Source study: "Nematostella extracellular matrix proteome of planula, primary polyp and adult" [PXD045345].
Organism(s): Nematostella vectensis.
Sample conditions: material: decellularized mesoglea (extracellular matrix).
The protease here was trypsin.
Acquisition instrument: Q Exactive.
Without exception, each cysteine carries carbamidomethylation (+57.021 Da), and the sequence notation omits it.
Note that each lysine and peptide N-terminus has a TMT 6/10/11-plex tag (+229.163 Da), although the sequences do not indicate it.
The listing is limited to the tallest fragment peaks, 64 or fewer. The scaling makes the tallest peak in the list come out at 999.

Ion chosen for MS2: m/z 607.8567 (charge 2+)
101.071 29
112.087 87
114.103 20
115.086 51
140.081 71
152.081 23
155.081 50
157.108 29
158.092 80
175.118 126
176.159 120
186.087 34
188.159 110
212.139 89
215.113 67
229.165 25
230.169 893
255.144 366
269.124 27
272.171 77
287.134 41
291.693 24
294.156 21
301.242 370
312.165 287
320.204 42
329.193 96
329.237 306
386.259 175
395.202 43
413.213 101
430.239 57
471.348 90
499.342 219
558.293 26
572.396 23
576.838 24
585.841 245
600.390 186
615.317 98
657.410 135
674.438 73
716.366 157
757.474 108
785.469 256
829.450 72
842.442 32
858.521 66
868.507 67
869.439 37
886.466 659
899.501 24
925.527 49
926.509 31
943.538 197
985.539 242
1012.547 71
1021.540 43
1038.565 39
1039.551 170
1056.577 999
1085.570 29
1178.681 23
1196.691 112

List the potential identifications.
- VGLTGQTGPR [99%]

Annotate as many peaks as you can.
230.169 → whole tag
886.466 → y9+
301.242 → a1+
255.144 → y2-NH3+
329.237 → b1+
312.165 → y3-NH3+
785.469 → b6+
499.342 → b3+
943.538 → b8+
600.390 → b4+
386.259 → b2+
716.366 → y7+
657.410 → b5+
175.118 → y1+
757.474 → a6+
413.213 → y4-NH3+
615.317 → y6+
329.193 → y3+
471.348 → a3+
112.087 → imm(R-NH3)
158.092 → y1-NH3+
272.171 → y2+
829.450 → y8+
868.507 → b7-H2O+
430.239 → y4+
155.081 → internal-GP
925.527 → b8-H2O+
287.134 → internal-TGQ
869.439 → y9-NH3+
186.087 → internal-GQ
926.509 → b8-NH3+
157.108 → y1-H2O+
101.071 → imm(Q)
269.124 → internal-TGQ-H2O
558.293 → y5+
572.396 → a4+

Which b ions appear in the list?
b1, b2, b3, b4, b5, b6 and b8.

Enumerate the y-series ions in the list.
y1, y2, y3, y4, y5, y6, y7, y8 and y9.

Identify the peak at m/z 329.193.
You are looking at y3+ at m/z 329.193, which corresponds to the last 3 residues (GPR), charge 1+.

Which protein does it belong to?
Uncharacterized protein (NEMVEDRAFT_v1g204742, A7S046), residues 269 to 278.